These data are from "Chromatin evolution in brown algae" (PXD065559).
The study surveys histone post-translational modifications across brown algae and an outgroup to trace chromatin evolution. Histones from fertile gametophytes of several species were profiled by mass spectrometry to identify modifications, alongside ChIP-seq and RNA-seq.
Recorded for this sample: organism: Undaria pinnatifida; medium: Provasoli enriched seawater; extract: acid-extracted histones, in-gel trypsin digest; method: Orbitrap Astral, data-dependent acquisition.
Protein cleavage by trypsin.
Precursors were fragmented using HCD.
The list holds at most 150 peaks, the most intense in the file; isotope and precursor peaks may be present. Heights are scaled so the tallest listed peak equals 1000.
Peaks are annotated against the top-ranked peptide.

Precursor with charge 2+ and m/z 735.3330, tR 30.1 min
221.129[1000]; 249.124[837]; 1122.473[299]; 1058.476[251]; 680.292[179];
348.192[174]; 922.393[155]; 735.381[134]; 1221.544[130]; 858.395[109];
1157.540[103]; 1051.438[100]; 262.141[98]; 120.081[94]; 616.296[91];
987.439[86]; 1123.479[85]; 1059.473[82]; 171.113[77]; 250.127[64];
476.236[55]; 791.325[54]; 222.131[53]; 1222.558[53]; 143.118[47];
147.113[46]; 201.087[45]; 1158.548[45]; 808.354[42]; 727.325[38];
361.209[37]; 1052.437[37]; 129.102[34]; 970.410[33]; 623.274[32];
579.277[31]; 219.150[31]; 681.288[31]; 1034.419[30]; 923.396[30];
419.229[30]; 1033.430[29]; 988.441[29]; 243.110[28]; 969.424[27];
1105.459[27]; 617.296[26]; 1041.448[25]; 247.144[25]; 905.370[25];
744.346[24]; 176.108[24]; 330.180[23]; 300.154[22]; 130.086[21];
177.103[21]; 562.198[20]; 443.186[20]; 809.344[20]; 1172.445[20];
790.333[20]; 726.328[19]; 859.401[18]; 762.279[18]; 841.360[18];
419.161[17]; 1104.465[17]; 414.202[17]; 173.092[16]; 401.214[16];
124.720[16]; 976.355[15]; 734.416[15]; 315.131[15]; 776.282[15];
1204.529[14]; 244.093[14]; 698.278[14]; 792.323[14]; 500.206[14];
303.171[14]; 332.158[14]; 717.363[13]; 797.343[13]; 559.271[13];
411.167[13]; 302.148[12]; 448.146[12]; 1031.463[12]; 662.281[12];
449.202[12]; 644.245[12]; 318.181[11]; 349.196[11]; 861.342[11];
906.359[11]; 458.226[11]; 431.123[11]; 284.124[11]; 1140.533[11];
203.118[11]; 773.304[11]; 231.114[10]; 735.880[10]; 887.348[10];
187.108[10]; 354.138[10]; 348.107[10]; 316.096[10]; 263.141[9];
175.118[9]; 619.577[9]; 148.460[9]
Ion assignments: 147.113: y1 | 262.141: y2 | 361.209: y3 | 476.236: y4 | 623.274: y5 | 680.292: y6 | 808.354: y7 | 922.393: y8 | 1051.438: y9 | 1122.473: y10 | 1221.544: y11 | 249.124: b2 | 348.192: b3 | 419.229: b4 | 129.102: y1-H2O | 130.086: y1-NH3 | 458.226: y4-H2O | 559.271: y5-CH4SO | 616.296: y6-CH4SO | 662.281: y6-H2O | 791.325: y7-NH3 | 858.395: y8-CH4SO | 905.370: y8-NH3 | 987.439: y9-CH4SO | 1033.430: y9-H2O | 1034.419: y9-NH3 | 1058.476: y10-CH4SO | 1104.465: y10-H2O | 1157.540: y11-CH4SO | 231.114: b2-H2O | 330.180: b3-H2O | 221.129: a2 | 726.328: p-H2O 2+ | 143.118: internal-VA-CO | 171.113: internal-VA | 173.092: internal-AE-CO | 201.087: internal-AE | 219.150: internal-FV-CO | 243.110: internal-NQ | 244.093: internal-EN | 247.144: internal-FV | 300.154: internal-VAE | 315.131: internal-AEN | 318.181: internal-FVA | 414.202: internal-VAEN | 419.161: internal-GM[+15.9949]DV | 443.186: internal-AENQ | 120.081: immonium F | 222.131: a2 13C | 250.127: b2 13C | 263.141: y2 13C | 349.196: b3 13C | 617.296: y6-CH4SO 13C | 792.323: y7-NH3 13C | 859.401: y8-CH4SO 13C | 923.396: y8 13C | 988.441: y9-CH4SO 13C | 1052.437: y9 13C | 1059.473: y10-CH4SO 13C | 1123.479: y10 13C | 1158.548: y11-CH4SO 13C
Proposed peptide: TFVAENQGM[+15.9949]DVS[+27.9949]K (high)
Elemental formula: C61H96N16O24S
Mass error: +0.7 ppm
Explained intensity: 84%
Backbone bonds with an ion: 11 of 12
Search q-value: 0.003